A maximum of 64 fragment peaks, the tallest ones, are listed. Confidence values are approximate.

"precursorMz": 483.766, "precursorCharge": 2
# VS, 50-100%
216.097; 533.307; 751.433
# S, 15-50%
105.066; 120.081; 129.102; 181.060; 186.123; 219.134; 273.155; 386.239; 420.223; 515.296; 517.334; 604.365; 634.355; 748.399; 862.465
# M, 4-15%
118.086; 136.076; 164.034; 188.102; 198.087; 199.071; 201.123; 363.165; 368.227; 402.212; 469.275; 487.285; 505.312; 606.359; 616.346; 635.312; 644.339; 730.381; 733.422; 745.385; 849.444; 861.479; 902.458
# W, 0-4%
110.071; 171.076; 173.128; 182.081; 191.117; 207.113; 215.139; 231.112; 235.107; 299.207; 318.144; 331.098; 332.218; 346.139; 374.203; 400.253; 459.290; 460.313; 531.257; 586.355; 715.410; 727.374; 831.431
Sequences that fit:
- SQFSGKITV	0.99
Modified residues: none; Calculated mass: 965.5182 Da; Cleavages seen: 7 of 8; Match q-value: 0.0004; Protein match: Transmembrane protein 131 (TMEM131, Q92545)
Fragment ions:
- 118.086: y1+
- 120.081: immonium F
- 186.123: internal-GK
- 188.102: a2+
- 198.087: b2-H2O+
- 199.071: b2-NH3+
- 201.123: y2-H2O+
- 207.113: internal-FS-CO
- 215.139: internal-IT
- 216.097: b2+
- 219.134: y2+
- 235.107: internal-FS
- 273.155: internal-SGK
- 299.207: internal-GKI
- 332.218: y3+
- 346.139: b3-NH3+
- 363.165: b3+
- 386.239: internal-SGKI
- 400.253: internal-GKIT
- 420.223: internal-FSGK
- 460.313: y4+
- 517.334: y5+
- 586.355: y6-H2O+
- 604.365: y6+
- 635.312: b6+
- 730.381: b7-H2O+
- 733.422: y7-H2O+
- 748.399: b7+
- 751.433: y7+
- 831.431: b8-H2O+
- 849.444: b8+
- 861.479: y8-H2O+
- 862.465: y8-NH3+

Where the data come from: No digest: the peptides were measured without adding a protease. Acquired on Orbitrap Fusion Lumos.